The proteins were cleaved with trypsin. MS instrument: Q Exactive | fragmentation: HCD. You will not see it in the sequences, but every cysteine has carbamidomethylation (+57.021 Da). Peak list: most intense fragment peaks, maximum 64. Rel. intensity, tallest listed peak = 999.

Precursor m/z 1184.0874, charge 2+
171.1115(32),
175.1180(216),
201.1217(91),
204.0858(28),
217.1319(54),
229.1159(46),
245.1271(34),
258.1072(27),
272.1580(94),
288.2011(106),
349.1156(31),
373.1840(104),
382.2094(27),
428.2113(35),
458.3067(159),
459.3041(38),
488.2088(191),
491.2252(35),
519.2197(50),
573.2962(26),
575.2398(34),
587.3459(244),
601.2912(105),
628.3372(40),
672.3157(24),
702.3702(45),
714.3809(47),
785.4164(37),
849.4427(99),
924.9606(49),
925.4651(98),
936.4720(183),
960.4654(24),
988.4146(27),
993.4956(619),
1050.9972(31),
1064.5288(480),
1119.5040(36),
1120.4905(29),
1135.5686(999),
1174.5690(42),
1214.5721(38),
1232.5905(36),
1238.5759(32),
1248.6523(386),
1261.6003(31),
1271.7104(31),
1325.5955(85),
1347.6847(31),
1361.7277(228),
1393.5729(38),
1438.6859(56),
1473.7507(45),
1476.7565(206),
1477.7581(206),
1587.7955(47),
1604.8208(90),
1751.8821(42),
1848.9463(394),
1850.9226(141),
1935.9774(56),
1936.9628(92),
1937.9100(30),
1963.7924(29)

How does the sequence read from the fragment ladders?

The precursor at m/z 1184.0874 with charge 2+ has a neutral mass of 2366.160 Da.

y series, read from the C-terminus, beginning at water plus a proton (19.018):
y1 175.1180: +156.1002 = R
y2 288.2011: +113.0831 = L/I
y4 458.3067: +170.1056 = a gap (could be A + V, or G + L/I, in either order)
y5 587.3459: +129.0392 = E
y6 702.3702: +115.0243 = D
y7 849.4427: +147.0725 = F
y8 936.4720: +87.0293 = S
y9 993.4956: +57.0236 = G
y10 1064.5288: +71.0332 = A
y11 1135.5686: +71.0398 = A
y12 1248.6523: +113.0837 = L/I
y13 1361.7277: +113.0754 = L/I
y14 1476.7565: +115.0288 = D
y15 1604.8208: +128.0643 = Q
y16 1751.8821: +147.0613 = F
y17 1848.9463: +97.0642 = P
y18 1935.9774: +87.0311 = S
Remaining mass between the last y ion and MH+: 431.19 = residues left unassigned

b fragments, read from the N-terminus, starting with one proton (1.007):
b2 171.1115: +170.1042 = a gap (could be A + V, or G + L/I, in either order)
b3 272.1580: +101.0465 = T
b5 519.2197: +247.0617 = a gap (could be C(+57.02) + S, in either order)
b(n) 1119.5040: +600.2843 = residues left unassigned
b(n) 1232.5905: +113.0865 = L/I

Joining the ladders at b 272.1580 and y 1935.9774: 160.04 = C(+57.02)

From these steps alone: [gap 170.1042]TCSPFQDLLAAGSFDE[gap 170.1056]LR. Read L as L or I.

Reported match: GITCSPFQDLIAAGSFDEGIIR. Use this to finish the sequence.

Gap 170.1042 -> GI (170.106)
Gap 170.1056 -> GI (170.106)
The peptide's calculated mass is 2366.158 Da.

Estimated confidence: 99%
Peak annotations: 175.1180: y1, 288.2011: y2, 458.3067: y4, 587.3459: y5, 702.3702: y6, 849.4427: y7, 936.4720: y8, 993.4956: y9, 1064.5288: y10, 1135.5686: y11, 1248.6523: y12, 1361.7277: y13, 1476.7565: y14, 1604.8208: y15, 1751.8821: y16, 1848.9463: y17, 924.9606: y17^2, 1935.9774: y18, 171.1115: b2, 272.1580: b3, 519.2197: b5, 1119.5040: b10, 1232.5905: b11, 1587.7955: y15-NH3, 988.4146: b9-H2O, 1214.5721: b11-H2O, 491.2252: a5, 201.1217: int(DL-CO), 217.1319: int(PF-CO), 229.1159: int(DL), 245.1271: int(PF), 349.1156: int(TCS), 373.1840: int(PFQ), 488.2088: int(PFQD), 601.2912: int(PFQDL), 714.3809: int(PFQDLI), 925.4651: y17^2 13C, 1477.7581: y14 13C